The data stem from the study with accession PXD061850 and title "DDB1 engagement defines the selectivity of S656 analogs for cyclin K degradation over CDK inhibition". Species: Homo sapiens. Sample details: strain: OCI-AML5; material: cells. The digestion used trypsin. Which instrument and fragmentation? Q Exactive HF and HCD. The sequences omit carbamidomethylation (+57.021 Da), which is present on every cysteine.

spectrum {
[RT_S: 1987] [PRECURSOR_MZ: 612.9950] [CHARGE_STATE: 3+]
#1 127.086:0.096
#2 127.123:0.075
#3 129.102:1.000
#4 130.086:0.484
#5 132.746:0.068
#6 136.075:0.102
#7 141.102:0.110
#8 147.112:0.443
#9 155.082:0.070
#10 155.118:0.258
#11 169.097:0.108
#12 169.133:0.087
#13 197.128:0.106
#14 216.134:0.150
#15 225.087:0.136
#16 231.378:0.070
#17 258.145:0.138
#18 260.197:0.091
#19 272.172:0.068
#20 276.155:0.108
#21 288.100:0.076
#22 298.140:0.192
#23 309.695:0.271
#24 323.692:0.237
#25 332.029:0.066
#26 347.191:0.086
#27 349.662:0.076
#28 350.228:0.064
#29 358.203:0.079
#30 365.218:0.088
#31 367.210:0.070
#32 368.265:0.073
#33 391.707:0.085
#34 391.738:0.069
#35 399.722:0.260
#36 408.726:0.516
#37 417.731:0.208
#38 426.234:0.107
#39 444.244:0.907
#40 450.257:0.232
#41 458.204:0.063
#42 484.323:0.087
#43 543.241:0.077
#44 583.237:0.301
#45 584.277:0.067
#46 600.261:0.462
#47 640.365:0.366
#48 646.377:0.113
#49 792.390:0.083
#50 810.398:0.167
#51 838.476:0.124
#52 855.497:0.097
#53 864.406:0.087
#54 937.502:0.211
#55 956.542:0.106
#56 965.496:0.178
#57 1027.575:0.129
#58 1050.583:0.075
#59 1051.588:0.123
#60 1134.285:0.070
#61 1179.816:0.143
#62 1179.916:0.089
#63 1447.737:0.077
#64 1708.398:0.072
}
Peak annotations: 147.112 y1 +K, 276.155 y2 +E, 347.191 y3 +A, 444.244 y4 +P, 640.365 y6 +PV, 855.497 y8 +SK, 956.542 y9 +T, 1027.575 y10 +A, 155.118 b1 +(+26.02)-K, 543.241 b5, 600.261 b6 +G, 810.398 b8 +PL, 129.102 y1-H2O, 130.086 y1-NH3, 258.145 y2-H2O, 426.234 y4-H2O, 583.237 b6-NH3, 792.390 b8-H2O, 864.406 b9-NH3, 127.123 a1, 127.086 internal GP-CO, 141.102 internal PA-CO, 155.082 internal GP, 169.097 internal PA, 169.133 internal PV-CO, 197.128 internal PV, 216.134 internal SK, 298.140 internal PAE, 365.218 internal PVPA
Match: (+26.02)-KEGSDGPLATSKPVPAEK
Confidence: fairly high
PTMs: an acetaldehyde adduct on the N-terminus; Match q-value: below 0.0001; Protein's organism: Homo sapiens; Precursor neutral mass: 1835.963 Da; Stretches of unproven order: E2-D5, P7-L8, S11-K12, P13-V14